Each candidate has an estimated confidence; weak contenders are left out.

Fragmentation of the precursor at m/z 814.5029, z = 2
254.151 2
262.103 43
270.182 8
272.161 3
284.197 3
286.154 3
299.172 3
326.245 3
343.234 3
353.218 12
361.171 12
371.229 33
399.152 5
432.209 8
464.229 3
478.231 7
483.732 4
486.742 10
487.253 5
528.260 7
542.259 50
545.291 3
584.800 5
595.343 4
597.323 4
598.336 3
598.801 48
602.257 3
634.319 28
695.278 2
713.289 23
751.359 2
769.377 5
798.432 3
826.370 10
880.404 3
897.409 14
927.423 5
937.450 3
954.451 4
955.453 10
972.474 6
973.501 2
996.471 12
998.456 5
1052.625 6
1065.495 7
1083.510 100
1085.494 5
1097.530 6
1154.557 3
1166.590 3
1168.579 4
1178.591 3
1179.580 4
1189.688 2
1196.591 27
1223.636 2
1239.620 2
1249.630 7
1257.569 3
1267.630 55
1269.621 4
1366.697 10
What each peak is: 1052.625: y10 | 1189.688: y11 +H | 595.343: y11²⁺ | 326.245: b3 +LLV
First choice: LLVLHGPNLNLLGVR
Confidence: low, 60%
Alternatives: other - low, 40%
Observed mass: 1626.991 Da
Apparently also in the isolation window: VGITPEGDWQIAVAGD/2 at m/z 814.40, with 262.103: y3 | 270.182: b3 | 361.171: y4 | 371.229: b4 | 432.209: y5 | 545.291: y6 | 597.323: b6 | 769.377: b8 | 955.453: b9 | 1083.510: b10 | 1196.591: b11 | 1257.569: y12 | 1267.630: b12 | 1366.697: b13

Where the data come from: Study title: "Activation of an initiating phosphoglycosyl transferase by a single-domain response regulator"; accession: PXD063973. Taxon: Myxococcus xanthus DK 1622. Recorded for this sample: strain: DK1622 background; material: cells. The protease used was trypsin. The mass spectrometer used was Orbitrap Exploris 480, with HCD as the fragmentation method.